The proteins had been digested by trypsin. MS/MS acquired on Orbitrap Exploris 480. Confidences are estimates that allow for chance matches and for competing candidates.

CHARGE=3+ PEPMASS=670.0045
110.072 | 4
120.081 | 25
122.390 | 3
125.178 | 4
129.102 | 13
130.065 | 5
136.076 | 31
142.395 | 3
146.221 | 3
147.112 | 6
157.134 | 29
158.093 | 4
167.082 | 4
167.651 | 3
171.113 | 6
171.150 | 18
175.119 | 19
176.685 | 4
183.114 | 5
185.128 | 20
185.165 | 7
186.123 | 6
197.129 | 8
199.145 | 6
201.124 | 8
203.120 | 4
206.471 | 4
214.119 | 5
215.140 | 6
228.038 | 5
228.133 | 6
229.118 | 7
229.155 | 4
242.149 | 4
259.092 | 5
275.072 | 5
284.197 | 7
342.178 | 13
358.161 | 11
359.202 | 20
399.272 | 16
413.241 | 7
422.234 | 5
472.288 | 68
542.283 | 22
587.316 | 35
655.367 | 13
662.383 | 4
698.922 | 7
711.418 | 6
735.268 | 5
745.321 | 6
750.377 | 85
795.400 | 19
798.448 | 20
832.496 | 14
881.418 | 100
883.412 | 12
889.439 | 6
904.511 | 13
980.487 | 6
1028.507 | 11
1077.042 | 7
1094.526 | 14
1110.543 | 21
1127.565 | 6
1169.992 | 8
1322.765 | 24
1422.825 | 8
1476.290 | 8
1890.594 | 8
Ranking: {"AIVEEIMQNVMYDLPSR": "90%"}
Modifications: none; Calculated mass: 2006.9805 Da; Precursor error: +5.5 ppm; Bond coverage: 13 of 16; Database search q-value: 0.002; Neutral mass: 2006.992 Da; Order not fixed by the main ion series: A1-I2, M7-Q8, P15-S16
Fragment matches:
- 175.119: y1
- 359.202: y3
- 472.288: y4
- 587.316: y5
- 750.377: y6
- 881.418: y7
- 980.487: y8
- 1094.526: y9
- 185.128: b2
- 284.197: b3
- 413.241: b4
- 542.283: b5
- 655.367: b6
- 1028.507: b9
- 158.093: y1-NH3
- 342.178: y3-NH3
- 228.133: y4-NH3++
- 1110.543: b10-NH3
- 157.134: a2
- 186.123: int. NV-CO
- 201.124: int. VE-CO
- 214.119: int. NV
- 229.118: int. VE
- 259.092: int. EE
- 358.161: int. VEE
- 136.076: imm(Y)